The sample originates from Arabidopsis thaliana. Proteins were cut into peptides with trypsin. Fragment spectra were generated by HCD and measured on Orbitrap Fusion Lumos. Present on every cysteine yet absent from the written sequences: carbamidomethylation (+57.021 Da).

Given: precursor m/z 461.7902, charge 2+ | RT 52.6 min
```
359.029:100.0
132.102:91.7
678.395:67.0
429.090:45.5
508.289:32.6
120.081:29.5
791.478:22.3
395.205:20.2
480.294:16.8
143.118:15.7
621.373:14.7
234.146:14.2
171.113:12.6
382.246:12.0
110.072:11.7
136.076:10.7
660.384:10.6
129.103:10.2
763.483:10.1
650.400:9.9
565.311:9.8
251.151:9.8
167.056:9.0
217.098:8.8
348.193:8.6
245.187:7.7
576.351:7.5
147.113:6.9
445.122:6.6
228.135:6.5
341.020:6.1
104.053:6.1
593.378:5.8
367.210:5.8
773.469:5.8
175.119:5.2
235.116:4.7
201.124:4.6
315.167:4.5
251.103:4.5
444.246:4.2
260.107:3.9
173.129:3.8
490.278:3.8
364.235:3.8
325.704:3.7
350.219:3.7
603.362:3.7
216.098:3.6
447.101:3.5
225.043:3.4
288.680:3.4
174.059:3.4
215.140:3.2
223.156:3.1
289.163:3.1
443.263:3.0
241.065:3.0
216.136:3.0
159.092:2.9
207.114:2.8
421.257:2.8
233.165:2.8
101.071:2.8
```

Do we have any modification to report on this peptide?
None to report.

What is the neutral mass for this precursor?
With 1.00728 as the proton mass, (m/z − 1.00728) × 2 = 921.566 Da.

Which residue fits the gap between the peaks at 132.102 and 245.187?
Between the peaks lies a gap of 113.085, matching leucine or isoleucine (L/I), for which the residue mass is 113.084.

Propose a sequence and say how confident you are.
  GTVHLIGLL - 99%

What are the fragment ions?
110.07 -> imm(H); 132.10 -> y1; 245.19 -> y2; 350.22 -> int VHL; 364.24 -> int HLI; 367.21 -> a4; 395.21 -> b4; 421.26 -> int HLIG; 480.29 -> a5; 490.28 -> b5-H2O; 508.29 -> b5; 593.38 -> a6; 603.36 -> b6-H2O; 621.37 -> b6; 650.40 -> a7; 660.38 -> b7-H2O; 678.40 -> b7; 763.48 -> a8; 773.47 -> b8-H2O; 791.48 -> b8